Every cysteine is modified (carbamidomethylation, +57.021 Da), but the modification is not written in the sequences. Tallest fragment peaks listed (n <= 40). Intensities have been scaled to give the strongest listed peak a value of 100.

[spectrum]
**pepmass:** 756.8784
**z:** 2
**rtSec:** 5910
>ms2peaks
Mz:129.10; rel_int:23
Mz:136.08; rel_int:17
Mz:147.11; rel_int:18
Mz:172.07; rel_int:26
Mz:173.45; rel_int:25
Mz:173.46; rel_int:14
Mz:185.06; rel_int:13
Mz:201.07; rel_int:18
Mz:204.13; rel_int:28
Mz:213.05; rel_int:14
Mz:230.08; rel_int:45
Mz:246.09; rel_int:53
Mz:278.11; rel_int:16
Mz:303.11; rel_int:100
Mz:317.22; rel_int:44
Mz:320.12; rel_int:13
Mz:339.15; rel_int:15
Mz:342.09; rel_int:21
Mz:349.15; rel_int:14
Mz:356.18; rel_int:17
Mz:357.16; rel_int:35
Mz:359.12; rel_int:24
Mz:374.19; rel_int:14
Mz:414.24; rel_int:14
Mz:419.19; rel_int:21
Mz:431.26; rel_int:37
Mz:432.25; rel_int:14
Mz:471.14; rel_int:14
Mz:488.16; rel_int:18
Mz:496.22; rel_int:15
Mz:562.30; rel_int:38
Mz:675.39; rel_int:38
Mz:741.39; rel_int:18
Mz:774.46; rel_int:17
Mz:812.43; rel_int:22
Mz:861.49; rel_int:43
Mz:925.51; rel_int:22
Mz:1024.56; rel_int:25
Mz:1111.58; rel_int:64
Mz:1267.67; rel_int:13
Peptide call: MNGVSYSVLMNGLK (confidence 0.99)
Formula: C65H109N17O20S2
Precursor error: -3.6 ppm
Explained intensity: 55%
Backbone bonds with an ion: 11 of 13
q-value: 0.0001
From protein: Large ribosomal subunit protein bL20 (rplT, Q8RGH2)
Residues: 70-83
Protein's organism: Fusobacterium nucleatum
Order not shown by the fragments: M1-N2, G12-L13
Peaks accounted for: 129.10 y_1-H2O; 136.08 imm(Y); 147.11 y_1; 172.07 int(NG); 246.09 b_2; 303.11 b_3; 317.22 y_3; 414.24 y_4-NH3; 431.26 y_4; 562.30 y_5; 675.39 y_6; 774.46 y_7; 861.49 y_8; 1024.56 y_9; 1111.58 y_10; 1267.67 y_12
Looks chimeric with: DNEEVLAYNFIGK [z=2] - 204.13 y_2; 230.08 b_2; 359.12 b_3; 488.16 b_4; 741.39 y_6; 812.43 y_7; 925.51 y_8

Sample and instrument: This sample is of Fusobacterium nucleatum subsp. nucleatum ATCC 23726 origin. Sample details: strain: ATCC 23726; material: cells; genome: NZ_CP028109.1. Proteins were proteolysed with trypsin. Acquired on Orbitrap Fusion with HCD.